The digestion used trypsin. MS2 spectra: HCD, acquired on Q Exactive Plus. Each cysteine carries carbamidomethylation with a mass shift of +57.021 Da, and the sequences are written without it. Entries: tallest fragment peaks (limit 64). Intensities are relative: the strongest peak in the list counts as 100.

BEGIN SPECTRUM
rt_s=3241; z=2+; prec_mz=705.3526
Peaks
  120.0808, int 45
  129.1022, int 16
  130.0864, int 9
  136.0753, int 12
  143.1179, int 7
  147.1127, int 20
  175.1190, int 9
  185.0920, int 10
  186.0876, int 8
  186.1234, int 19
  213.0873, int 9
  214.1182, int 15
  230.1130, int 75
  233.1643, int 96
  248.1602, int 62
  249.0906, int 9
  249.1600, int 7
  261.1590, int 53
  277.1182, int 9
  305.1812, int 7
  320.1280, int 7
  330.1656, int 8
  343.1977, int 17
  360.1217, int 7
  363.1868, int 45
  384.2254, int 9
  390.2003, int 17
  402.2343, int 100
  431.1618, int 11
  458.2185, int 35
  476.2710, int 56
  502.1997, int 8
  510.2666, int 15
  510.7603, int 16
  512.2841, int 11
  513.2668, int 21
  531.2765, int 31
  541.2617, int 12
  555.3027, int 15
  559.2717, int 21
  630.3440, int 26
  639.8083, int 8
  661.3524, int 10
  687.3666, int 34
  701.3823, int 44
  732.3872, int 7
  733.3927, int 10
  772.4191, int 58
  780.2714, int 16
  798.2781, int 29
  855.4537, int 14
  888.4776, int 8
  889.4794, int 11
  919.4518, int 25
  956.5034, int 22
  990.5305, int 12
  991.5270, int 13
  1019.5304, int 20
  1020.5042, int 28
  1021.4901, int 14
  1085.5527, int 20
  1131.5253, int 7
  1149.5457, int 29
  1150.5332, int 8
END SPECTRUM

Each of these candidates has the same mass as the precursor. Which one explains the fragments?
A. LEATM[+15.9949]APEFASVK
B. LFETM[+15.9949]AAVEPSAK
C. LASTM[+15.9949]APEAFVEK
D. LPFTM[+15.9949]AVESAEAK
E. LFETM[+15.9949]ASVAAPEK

B (LFETM[+15.9949]AAVEPSAK). Matched b and y ions: 1 for A, 13 for B, 1 for C, 1 for D and 9 for E.

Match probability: 99%
Ions assigned: 120.0808 (immonium F) | 129.1022 (y(1)-H2O) | 130.0864 (y(1)-NH3) | 147.1127 (y(1)) | 185.0920 (internal PS) | 233.1643 (a(2)) | 249.0906 (internal TM[+15.9949]) | 261.1590 (b(2)) | 277.1182 (internal FE) | 305.1812 (y(3)) | 320.1280 (internal TM[+15.9949]A) | 384.2254 (y(4)-H2O) | 390.2003 (b(3)) | 402.2343 (y(4)) | 510.7603 (y(10)^2) | 513.2668 (y(5)-H2O) | 531.2765 (y(5)) | 630.3440 (y(6)) | 639.8083 (y(12)-H2O^2) | 701.3823 (y(7)) | 772.4191 (y(8)) | 855.4537 (y(9)-CH4SO) | 919.4518 (y(9)) | 956.5034 (y(10)-CH4SO) | 1020.5042 (y(10)) | 1085.5527 (y(11)-CH4SO) | 1131.5253 (y(11)-H2O) | 1149.5457 (y(11))